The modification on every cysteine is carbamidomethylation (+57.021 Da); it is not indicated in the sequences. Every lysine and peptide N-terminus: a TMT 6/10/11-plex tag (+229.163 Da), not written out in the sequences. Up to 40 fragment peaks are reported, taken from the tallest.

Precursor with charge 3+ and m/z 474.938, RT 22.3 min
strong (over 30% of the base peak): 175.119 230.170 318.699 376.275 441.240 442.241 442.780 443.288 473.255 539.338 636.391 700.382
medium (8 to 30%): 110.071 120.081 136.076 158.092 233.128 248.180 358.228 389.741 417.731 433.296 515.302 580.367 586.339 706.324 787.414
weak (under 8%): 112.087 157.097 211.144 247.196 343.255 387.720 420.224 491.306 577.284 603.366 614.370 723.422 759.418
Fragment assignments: Y immonium at 136.08, cleaved tag at 230.17, y(3)^2+ at 318.70, b(1) at 358.23, y(1) at 376.28, b(2) at 473.26, y(2) at 539.34, b(3) at 586.34, y(3) at 636.39, b(4) at 700.38, y(4) at 723.42, a(5) at 759.42, b(5) at 787.41
Putative IDs:
- QDLNSPYK	99%
Modifications: only the fixed ones; Molecular formula: C58[13C]8H105N13[15N]2O19; Monoisotopic mass: 1421.7920 Da; Matched intensity: 45%; Bonds covered: 7 of 7

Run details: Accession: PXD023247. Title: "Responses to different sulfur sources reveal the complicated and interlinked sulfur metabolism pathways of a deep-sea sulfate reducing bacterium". Species sampled: Oceanidesulfovibrio marinus. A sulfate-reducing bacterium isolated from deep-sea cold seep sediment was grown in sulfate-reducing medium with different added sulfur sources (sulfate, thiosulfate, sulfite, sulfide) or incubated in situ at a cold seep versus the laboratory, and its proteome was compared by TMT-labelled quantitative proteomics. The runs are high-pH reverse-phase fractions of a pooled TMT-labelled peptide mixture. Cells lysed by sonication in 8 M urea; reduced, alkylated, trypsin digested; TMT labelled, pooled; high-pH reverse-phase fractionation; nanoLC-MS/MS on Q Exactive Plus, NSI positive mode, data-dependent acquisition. The proteins were cleaved with trypsin. Acquisition details: instrument Q Exactive Plus, fragmentation HCD.